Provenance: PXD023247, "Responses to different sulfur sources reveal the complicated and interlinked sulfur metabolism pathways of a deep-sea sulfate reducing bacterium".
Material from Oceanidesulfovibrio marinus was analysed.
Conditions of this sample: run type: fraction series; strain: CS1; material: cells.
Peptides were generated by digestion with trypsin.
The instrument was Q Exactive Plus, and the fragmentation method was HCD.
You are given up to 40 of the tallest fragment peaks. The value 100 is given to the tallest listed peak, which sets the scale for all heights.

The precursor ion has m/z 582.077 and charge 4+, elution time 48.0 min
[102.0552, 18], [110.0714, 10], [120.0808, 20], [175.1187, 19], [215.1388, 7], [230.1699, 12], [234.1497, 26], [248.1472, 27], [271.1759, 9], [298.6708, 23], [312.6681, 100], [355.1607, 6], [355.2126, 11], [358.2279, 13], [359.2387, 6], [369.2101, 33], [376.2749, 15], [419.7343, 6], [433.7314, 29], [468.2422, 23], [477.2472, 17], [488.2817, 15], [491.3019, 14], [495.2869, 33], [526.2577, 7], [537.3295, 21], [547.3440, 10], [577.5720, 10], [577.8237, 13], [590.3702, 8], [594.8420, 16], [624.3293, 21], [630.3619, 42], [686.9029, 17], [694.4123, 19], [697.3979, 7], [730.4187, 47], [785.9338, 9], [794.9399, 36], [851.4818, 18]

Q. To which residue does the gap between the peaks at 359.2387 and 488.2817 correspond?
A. Gap 129.0430: glutamate (E), residue mass 129.0426.

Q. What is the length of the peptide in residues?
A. Its length is 16 residues.

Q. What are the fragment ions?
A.
y1: 175.1187
y3: 359.2387
y4: 488.2817
y7^2: 537.3295
y8^2: 594.8420
y9^2: 630.3619
y10^2: 686.9029
y11^2: 730.4187
y12^2: 794.9399
y13^2: 851.4818
b1: 358.2279
b2: 495.2869
b2^2: 248.1472
b3: 624.3293
b3^2: 312.6681
b4^2: 369.2101
b5^2: 433.7314
b6^2: 477.2472
y2-17: 271.1759
y12-18^2: 785.9338
b6-18^2: 468.2422
precursor-18^4: 577.5720
precursor-17^4: 577.8237
Imm-E: 102.0552
Imm-H: 110.0714
tag ion: 230.1699

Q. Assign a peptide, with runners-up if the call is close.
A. {"[TMT6plex]-QHELESLADK[TMT6plex]LDEALR": "firm, 99%"}

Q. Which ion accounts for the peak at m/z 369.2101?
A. Ion: b4^2. m/z: 369.2101. Corresponds to the first 4 residues (QHEL), charge 2+.

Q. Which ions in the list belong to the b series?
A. b1, b2, b3, b4, b5 and b6.

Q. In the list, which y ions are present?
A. y1, y3, y4, y7, y8, y9, y10, y11, y12 and y13.